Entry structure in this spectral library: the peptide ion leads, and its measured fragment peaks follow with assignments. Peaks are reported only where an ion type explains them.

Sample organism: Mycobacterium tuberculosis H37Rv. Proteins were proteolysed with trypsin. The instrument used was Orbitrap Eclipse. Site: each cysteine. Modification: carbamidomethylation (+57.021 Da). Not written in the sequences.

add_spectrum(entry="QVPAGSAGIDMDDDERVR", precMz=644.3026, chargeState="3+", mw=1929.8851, mass=np.array([141.102,169.098,175.119,200.139,210.123,211.106,226.119,228.134,280.170,313.152,395.196,518.232,559.331,660.796,674.358,696.312,731.328,768.344,789.389,803.863,843.378,843.880,852.389,1035.457]), relInt=np.array([13,9,12,45,7,5,7,10,5,5,9,17,15,15,7,6,5,51,11,32,6,9,100,7]), label=["internal-PA-CO","internal-PA","y1","a2","b2-H2O","b2-NH3","internal-PAG","b2","y4 2+","internal-PAGS","y6 2+","y8 2+","y4","y11 2+","y5","y12 2+","y13-NH3 2+","y14 2+","y6","y15 2+","y16-H2O 2+","y16-NH3 2+","y16 2+","y8"])
P(correct): 0.99

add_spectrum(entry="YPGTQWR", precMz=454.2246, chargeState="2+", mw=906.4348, mass=np.array([136.076,158.092,175.119,233.129,344.174,361.200,363.689,372.694,489.257,590.305,629.314,647.328,744.381]), relInt=np.array([67,13,56,8,8,20,21,62,9,15,9,100,45]), label=["Imm-Y","y1-NH3","y1","a2","y2-NH3","y2","y6-H2O 2+","y6 2+","y3","y4","y5-H2O","y5","y6"])
P(correct): 0.99